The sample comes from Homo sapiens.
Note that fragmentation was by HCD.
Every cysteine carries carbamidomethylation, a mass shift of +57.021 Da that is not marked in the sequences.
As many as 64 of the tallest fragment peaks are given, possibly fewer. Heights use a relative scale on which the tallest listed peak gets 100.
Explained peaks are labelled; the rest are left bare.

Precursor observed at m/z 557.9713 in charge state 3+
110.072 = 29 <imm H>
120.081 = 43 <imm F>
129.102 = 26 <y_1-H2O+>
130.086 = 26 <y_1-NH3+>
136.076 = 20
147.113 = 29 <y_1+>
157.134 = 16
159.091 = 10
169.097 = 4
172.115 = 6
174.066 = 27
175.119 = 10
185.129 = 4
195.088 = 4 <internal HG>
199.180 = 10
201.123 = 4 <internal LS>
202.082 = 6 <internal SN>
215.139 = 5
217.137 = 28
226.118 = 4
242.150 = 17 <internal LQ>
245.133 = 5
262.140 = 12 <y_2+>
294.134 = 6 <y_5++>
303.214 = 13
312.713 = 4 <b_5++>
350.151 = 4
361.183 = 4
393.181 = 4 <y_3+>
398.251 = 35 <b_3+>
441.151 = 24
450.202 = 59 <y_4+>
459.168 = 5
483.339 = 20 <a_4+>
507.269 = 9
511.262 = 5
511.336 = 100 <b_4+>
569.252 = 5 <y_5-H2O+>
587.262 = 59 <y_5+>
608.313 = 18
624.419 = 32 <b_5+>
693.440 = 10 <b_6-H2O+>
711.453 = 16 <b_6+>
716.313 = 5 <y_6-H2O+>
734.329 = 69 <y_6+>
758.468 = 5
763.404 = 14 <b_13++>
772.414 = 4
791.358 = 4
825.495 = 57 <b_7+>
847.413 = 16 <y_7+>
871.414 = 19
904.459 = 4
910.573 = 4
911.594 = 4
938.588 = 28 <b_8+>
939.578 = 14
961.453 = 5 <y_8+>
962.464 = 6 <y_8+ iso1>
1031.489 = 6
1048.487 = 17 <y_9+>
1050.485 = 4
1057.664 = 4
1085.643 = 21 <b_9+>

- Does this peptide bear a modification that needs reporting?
  None.

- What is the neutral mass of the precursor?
  By the relation M = (m/z − 1.00728) × 3, M is 1670.892 Da.

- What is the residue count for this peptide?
  The peptide has 14 residues.

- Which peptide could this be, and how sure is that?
  RLQLLSNLFHGMDK, probability 99%

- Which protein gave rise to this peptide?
  Eukaryotic translation initiation factor 3 subunit M (EIF3M, Q7L2H7), residues 102 to 115.

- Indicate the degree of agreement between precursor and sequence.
  The theoretical value, m/z 557.9715, yields a relative error of -0.3 ppm.